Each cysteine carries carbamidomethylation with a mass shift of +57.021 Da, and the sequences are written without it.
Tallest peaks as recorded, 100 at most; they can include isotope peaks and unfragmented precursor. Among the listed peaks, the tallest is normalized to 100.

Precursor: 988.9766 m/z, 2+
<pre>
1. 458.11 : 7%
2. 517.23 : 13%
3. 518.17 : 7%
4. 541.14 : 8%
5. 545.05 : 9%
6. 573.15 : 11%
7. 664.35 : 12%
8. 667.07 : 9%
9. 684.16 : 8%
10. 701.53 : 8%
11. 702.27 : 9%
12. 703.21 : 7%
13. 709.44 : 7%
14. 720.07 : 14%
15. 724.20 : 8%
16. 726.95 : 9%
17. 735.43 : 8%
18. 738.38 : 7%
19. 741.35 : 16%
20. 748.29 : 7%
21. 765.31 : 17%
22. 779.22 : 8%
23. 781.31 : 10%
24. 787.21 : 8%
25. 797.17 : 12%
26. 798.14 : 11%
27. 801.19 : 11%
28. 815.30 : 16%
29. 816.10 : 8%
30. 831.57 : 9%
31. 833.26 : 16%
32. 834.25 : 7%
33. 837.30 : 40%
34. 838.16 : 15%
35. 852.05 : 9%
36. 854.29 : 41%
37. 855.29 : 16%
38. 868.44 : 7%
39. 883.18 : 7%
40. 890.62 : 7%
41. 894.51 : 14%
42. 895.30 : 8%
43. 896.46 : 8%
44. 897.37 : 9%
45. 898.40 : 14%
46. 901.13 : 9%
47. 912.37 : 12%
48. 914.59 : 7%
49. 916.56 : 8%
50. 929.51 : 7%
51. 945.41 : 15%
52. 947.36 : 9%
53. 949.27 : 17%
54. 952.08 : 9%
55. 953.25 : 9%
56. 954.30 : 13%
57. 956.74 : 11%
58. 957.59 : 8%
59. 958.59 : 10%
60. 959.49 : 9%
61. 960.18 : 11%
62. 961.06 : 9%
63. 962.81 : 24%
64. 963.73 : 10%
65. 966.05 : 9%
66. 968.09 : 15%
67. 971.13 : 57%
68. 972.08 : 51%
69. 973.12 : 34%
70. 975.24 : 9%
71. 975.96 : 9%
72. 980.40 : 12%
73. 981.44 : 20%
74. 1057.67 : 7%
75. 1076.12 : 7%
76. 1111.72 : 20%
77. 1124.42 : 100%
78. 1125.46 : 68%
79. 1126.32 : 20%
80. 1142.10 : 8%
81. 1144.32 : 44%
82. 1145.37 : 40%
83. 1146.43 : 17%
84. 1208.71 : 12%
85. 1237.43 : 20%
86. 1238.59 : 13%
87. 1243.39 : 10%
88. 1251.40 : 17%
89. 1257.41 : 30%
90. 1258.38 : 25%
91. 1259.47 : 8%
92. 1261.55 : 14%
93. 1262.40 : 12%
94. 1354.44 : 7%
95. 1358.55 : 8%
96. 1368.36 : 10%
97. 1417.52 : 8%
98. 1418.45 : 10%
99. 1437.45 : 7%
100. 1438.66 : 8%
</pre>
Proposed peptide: TSESTDVIYSETFQLTR
Conf.: very strong, 99%
Other contenders: none
Modified residues: none
Chemical formula: C85H133N21O33
Theoretical neutral mass: 1975.9375 Da
Mass error: +0.6 ppm
Explained intensity: 20%
Cleavages seen: 7 of 16
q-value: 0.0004
Observed mass: 1975.939 Da
Fragment ions: 517.23 is y4, 664.35 is y5, 765.31 is y6, 894.51 is y7, 981.44 is y8, 1144.32 is y9, 1257.41 is y10, 720.07 is b7, 833.26 is b8, 748.29 is y6-NH3, 702.27 is b7-H2O, 815.30 is b8-H2O, 816.10 is b8-H2O iso1, 834.25 is b8 iso1, 1145.37 is y9 iso1, 1258.38 is y10 iso1

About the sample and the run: Digest: trypsin. Fragmented using CID. Fragment m/z values are accurate only to about 0.5.